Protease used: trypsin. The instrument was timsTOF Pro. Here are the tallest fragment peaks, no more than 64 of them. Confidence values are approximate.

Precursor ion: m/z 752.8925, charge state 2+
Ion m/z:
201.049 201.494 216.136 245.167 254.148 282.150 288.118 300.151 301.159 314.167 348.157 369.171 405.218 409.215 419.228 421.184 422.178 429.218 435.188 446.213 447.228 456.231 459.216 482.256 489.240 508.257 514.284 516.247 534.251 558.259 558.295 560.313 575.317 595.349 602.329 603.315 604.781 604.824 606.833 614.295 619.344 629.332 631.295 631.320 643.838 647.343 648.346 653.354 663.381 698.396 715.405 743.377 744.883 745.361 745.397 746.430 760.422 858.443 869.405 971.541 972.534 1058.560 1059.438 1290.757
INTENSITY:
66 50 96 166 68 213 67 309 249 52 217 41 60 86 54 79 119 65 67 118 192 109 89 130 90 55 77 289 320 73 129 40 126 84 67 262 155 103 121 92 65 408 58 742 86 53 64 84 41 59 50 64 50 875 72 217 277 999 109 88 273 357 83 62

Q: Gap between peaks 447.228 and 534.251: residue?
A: The peaks are 87.023 apart, matching serine (S) with residue mass 87.032.

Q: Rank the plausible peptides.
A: EAVFSILNPLMDR
Probability: 99%

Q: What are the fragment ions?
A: 282.150 b3-H2O, 300.151 b3, 419.228 a4, 421.184 y3, 429.218 b4-H2O, 447.228 b4, 516.247 b5-H2O, 534.251 b5, 603.315 y10²⁺, 614.295 y5-NH3, 619.344 a6, 629.332 b6-H2O, 631.320 y5, 643.838 y11-H2O²⁺, 647.343 b6, 745.361 y6, 760.422 b7, 858.443 y7, 971.541 y8, 1058.560 y9